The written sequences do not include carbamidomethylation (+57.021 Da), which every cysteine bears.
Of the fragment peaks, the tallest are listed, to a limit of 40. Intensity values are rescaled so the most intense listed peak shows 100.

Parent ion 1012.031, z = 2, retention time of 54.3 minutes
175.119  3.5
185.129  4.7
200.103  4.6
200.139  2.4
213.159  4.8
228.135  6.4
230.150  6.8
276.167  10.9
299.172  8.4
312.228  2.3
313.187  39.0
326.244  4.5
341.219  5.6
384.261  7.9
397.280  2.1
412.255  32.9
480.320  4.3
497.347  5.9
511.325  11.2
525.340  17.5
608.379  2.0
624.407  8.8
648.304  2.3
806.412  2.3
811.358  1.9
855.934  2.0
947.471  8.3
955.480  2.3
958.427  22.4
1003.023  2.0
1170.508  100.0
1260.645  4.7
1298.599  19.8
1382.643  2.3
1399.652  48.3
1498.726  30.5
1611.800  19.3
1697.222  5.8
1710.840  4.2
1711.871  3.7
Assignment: IAQVLVTKPDFYNEETR
Est. probability: 99%
Modified residues: none
Theoretical neutral mass: 2022.0422 Da
Explained intensity: 88%
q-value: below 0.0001
Protein's organism: Drosophila melanogaster
Precursor neutral mass: 2022.047 Da
Residues whose order the peaks leave open: P9-D10, Y12-E15
Fragment ions:
1170.51: y9
1399.65: y11
313.19: b3
412.26: b4
1498.73: y12
958.43: y7
1298.60: y10
1611.80: y13
525.34: b5
276.17: y2
624.41: b6
299.17: int AQV
384.26: a4
230.15: int TK
228.14: int QV
497.35: a5
341.22: int QVL
213.16: int VL
185.13: b2
200.10: int AQ
175.12: y1
200.14: int QV-CO
955.48: y16++
312.23: int VLV
806.41: y13++
1003.02: precursor-H2O++
855.93: y14++
811.36: y6

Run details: The sample originates from Drosophila melanogaster. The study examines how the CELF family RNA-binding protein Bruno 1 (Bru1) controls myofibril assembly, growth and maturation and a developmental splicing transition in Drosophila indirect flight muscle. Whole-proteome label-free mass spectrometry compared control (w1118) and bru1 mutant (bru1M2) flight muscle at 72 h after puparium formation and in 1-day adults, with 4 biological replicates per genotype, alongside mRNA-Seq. Experimental condition: material: flight muscle. Proteolysis: trypsin. The measurements used Q Exactive HF as the mass spectrometer and HCD for fragmentation.